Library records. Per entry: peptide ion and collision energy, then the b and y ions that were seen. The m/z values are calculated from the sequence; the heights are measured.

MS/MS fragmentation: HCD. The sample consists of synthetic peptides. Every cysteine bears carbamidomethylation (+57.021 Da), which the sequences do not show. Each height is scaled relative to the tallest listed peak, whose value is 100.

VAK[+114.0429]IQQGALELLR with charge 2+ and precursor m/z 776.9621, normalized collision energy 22
```
175.119:24 [y(1)]
288.203:11 [y(2)]
401.287:21 [y(3)]
413.251:55 [b(3)]
526.335:51 [b(4)]
530.330:16 [y(4)]
643.414:14 [y(5)]
654.393:31 [b(5)]
691.909:93 [y(11)²⁺]
727.428:26 [y(12)²⁺]
771.472:47 [y(7)]
782.452:27 [b(6)]
899.531:39 [y(8)]
1023.595:11 [b(9)]
1027.589:100 [y(9)]
1140.674:74 [y(10)]
1152.637:11 [b(10)]
1378.805:14 [b(12)]
```

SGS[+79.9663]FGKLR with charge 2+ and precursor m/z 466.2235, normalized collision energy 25
```
145.061:12 [b(2)]
175.119:19 [y(1)]
288.203:21 [y(2)]
310.698:28 [y(5)²⁺]
312.059:17 [b(3)]
394.197:27 [y(6)²⁺]
416.298:12 [y(3)]
422.707:8 [y(7)²⁺]
473.319:70 [y(4)]
620.388:100 [y(5)]
644.244:4 [b(6)]
757.328:3 [b(7)]
787.386:3 [y(6)]
```

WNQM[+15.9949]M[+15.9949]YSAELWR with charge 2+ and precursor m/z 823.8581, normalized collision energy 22
```
175.119:17 [y(1)]
301.130:14 [b(2)]
361.198:30 [y(2)]
429.188:13 [b(3)]
474.282:25 [y(3)]
576.224:10 [b(4)]
603.325:18 [y(4)]
609.768:4 [y(9)²⁺]
673.797:100 [y(10)²⁺]
723.259:6 [b(5)]
730.818:29 [y(11)²⁺]
761.394:36 [y(6)]
886.322:7 [b(6)]
924.457:24 [y(7)]
973.354:3 [b(7)]
1044.391:3 [b(8)]
1071.493:18 [y(8)]
1173.434:7 [b(9)]
1218.528:27 [y(9)]
1286.518:7 [b(10)]
1346.587:16 [y(10)]
1460.630:4 [y(11)]
1472.597:12 [b(11)]
```

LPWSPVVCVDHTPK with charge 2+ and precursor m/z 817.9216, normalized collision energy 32
```
147.113:10 [y(1)]
211.144:42 [b(2)]
244.166:49 [y(2)]
345.213:11 [y(3)]
397.223:23 [b(3)]
482.272:22 [y(4)]
484.255:37 [b(4)]
576.298:40 [y(10)²⁺]
597.299:12 [y(5)]
619.814:17 [y(11)²⁺]
696.367:9 [y(6)]
712.853:7 [y(12)²⁺]
761.380:25 [y(13)²⁺]
856.398:21 [y(7)]
955.467:22 [y(8)]
1054.535:9 [y(9)]
1151.588:100 [y(10)]
1153.571:8 [b(10)]
1238.620:48 [y(11)]
1391.678:4 [b(12)]
1424.699:24 [y(12)]
```

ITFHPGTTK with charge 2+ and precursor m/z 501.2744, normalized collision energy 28
```
147.113:92 [y(1)]
215.139:19 [b(2)]
248.160:6 [y(2)]
320.674:12 [y(6)²⁺]
349.208:1 [y(3)]
394.208:28 [y(7)²⁺]
406.230:5 [y(4)]
444.732:52 [y(8)²⁺]
499.266:13 [b(4)]
503.282:100 [y(5)]
640.341:29 [y(6)]
787.410:47 [y(7)]
888.457:35 [y(8)]
```

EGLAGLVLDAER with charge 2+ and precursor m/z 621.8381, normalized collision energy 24
```
175.119:4 [y(1)]
187.071:21 [b(2)]
300.155:38 [b(3)]
304.162:4 [y(2)]
371.193:19 [b(4)]
375.199:11 [y(3)]
408.235:1 [y(7)²⁺]
428.214:9 [b(5)]
472.264:5 [y(9)²⁺]
490.226:33 [y(4)]
528.806:6 [y(10)²⁺]
541.298:19 [b(6)]
557.317:1 [y(11)²⁺]
603.310:82 [y(5)]
640.366:14 [b(7)]
702.378:100 [y(6)]
753.451:4 [b(8)]
815.462:24 [y(7)]
868.477:1 [b(9)]
872.484:89 [y(8)]
943.521:51 [y(9)]
1056.605:2 [y(10)]
```